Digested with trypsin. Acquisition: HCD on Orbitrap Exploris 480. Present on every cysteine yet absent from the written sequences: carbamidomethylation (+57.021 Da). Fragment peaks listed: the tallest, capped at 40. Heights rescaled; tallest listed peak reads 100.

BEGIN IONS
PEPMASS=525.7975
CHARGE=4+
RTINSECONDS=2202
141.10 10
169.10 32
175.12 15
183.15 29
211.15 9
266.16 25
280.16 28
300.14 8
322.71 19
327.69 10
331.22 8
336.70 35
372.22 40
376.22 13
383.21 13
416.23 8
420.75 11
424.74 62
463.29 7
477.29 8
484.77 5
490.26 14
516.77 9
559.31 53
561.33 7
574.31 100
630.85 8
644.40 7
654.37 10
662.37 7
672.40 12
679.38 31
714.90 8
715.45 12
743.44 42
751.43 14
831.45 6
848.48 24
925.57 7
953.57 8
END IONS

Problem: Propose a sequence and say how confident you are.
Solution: APRPHLAPLPAMPPPPERR
Posterior probability: 99%

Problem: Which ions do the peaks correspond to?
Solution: y1+ (175.12), y2+ (331.22), y5+ (654.37), y5++ (327.69), y6+ (751.43), y6++ (376.22), y7+ (848.48), y7++ (424.74), y8++ (490.26), y10++ (574.31), y10+++ (383.21), y11++ (630.85), y12++ (679.38), y13++ (714.90), b2+ (169.10), b5+ (559.31), b5++ (280.16), b6+ (672.40), b6++ (336.70), b7+ (743.44), b7++ (372.22), b8++ (420.75), b9+ (953.57), b9++ (477.29), b11++ (561.33), y7-NH3+ (831.45), y7-NH3++ (416.23), y9-H2O++ (516.77), a2+ (141.10), a6+ (644.40), a9+ (925.57), internal-PL-CO (183.15), internal-PL (211.15), internal-PAM (300.14)

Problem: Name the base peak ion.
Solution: m/z 574.31 represents y10++, namely the last 10 residues (PAMPPPPERR), charge 2+.

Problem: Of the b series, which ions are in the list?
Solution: b2, b5, b6, b7, b8, b9 and b11.

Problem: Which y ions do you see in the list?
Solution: y1, y2, y5, y6, y7, y8, y10, y11, y12 and y13.

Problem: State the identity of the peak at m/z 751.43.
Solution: For m/z 751.43, the assignment is y6+: the last 6 residues (PPPERR), charge 1+.